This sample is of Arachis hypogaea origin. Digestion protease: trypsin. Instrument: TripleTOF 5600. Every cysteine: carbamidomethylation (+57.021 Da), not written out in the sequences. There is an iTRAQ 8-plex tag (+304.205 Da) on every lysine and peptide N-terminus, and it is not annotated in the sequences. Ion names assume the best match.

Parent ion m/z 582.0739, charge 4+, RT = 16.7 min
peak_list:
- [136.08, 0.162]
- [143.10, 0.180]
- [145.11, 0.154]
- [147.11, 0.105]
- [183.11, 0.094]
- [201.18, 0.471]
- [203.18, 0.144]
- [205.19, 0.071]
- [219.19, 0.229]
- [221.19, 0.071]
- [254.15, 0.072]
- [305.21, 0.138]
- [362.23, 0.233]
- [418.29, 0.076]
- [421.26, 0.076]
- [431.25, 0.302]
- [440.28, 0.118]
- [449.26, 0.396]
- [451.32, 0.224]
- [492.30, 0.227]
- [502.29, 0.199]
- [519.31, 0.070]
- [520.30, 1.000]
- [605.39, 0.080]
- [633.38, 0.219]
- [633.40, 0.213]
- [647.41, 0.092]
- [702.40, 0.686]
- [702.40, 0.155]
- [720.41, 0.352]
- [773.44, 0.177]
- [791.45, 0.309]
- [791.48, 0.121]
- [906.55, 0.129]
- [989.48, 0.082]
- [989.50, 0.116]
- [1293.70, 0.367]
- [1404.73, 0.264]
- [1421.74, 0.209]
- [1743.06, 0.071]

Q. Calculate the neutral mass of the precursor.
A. 2324.266 Da, i.e. (m/z − 1.00728) × 4.

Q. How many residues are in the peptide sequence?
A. The peptide is 17 residues long.

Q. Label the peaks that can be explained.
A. 305.21 tag ion, 362.23 b1, 421.26 a2, 431.25 b2-H2O, 449.26 b2, 451.32 y1, 492.30 a3, 502.29 b3-H2O, 520.30 b3, 633.38 b4, 647.41 y3-NH3, 702.40 b5-H2O, 720.41 b5, 773.44 b6-H2O, 791.45 b6, 906.55 y5, 1293.70 y9, 1404.73 y10-NH3, 1421.74 y10

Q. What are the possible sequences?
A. GSALSALQGTNDEIGRK, probability 99%

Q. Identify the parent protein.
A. Elongation factor Tu (Ahy_B06g080075, A0A444YGW9), residues 229 to 245; the same sequence is also encoded elsewhere (other genes: 1).